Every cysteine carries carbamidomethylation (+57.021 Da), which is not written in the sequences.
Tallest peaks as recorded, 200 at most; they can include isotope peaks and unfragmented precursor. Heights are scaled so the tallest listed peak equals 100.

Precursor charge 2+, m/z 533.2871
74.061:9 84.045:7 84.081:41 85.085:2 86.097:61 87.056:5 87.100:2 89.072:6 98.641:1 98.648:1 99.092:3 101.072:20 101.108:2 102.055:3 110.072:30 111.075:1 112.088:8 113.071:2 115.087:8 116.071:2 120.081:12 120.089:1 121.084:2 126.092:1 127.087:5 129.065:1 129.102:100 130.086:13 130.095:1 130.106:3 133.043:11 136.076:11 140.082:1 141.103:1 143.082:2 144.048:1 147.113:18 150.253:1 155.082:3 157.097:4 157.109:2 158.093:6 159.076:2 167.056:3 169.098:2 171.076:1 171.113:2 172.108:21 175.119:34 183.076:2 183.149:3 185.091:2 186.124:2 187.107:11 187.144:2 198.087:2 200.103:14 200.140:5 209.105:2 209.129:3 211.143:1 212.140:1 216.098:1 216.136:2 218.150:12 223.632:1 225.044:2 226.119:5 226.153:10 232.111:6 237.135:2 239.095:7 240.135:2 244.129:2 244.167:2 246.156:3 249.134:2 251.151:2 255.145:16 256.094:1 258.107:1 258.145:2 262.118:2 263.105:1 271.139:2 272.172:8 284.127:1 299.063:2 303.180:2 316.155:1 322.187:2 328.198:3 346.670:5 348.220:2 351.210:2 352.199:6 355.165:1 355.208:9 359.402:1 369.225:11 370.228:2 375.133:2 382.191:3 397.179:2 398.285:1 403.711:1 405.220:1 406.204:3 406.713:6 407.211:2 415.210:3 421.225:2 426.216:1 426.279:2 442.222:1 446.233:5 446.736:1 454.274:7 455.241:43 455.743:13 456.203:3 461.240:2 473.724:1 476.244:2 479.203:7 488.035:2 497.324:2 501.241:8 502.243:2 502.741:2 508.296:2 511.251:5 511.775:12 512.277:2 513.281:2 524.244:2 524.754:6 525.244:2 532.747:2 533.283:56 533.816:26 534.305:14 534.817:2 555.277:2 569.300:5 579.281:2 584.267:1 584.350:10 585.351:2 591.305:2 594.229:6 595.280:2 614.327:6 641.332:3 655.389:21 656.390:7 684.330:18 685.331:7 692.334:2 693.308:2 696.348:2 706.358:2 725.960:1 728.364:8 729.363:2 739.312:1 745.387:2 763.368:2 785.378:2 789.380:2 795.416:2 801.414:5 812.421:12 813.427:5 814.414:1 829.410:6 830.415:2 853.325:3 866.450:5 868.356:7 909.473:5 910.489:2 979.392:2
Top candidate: [+43.0058]-LPKDDVHAK
Chance of being right: 99%
Precursor error: -1.7 ppm
Share of listed intensity explained: 46%
Bond coverage: 8 of 8
Source protein: DNA-dependent protein kinase catalytic subunit (PRKDC, P78527)
Location: 1884-1892
Protein's organism: Homo sapiens
Order not fixed by the main ion series: none
Assignments: a1 at 129.102; Imm-L/I at 86.097; precursor++ at 533.283; y8++ at 455.241; Imm-K-NH3 at 84.081; Imm-H at 110.072; y1 at 147.113; y6 at 684.330; y8++ isotope at 455.743; y1-NH3 at 130.086; y2 at 218.150; y7 at 812.421; a2 at 226.153; y3 at 355.208; y6 isotope at 685.331; y4 at 454.274; y7++ at 406.713; y5 at 569.300; y8-H2O++ at 446.233; y7 isotope at 813.427; y8 at 909.473; y2-H2O at 200.140; b1 at 157.097; a1 isotope at 130.106; Imm-K at 101.108; internal KD at 244.129; internal PKDDVH at 692.334; b5-NH3 at 595.280; internal PKDDV at 555.277; internal KD-CO at 216.136; b4-H2O++ at 240.135; Imm-L/I isotope at 87.100; Imm-K-NH3 isotope at 85.085; internal HA at 209.105; y7++ isotope at 407.211; b4++ at 249.134; internal VH at 237.135; y8-H2O++ isotope at 446.736; Imm-H isotope at 111.075

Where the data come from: This one is from Homo sapiens. Conditions of this sample: material: lung tissue; clinical group: lung squamous cell carcinoma tumor; method: label-free LC-MS/MS, Q Exactive, basic reversed-phase fractionation; fraction: bRPLC fraction 10. Protease: trypsin. Spectra were acquired by HCD fragmentation.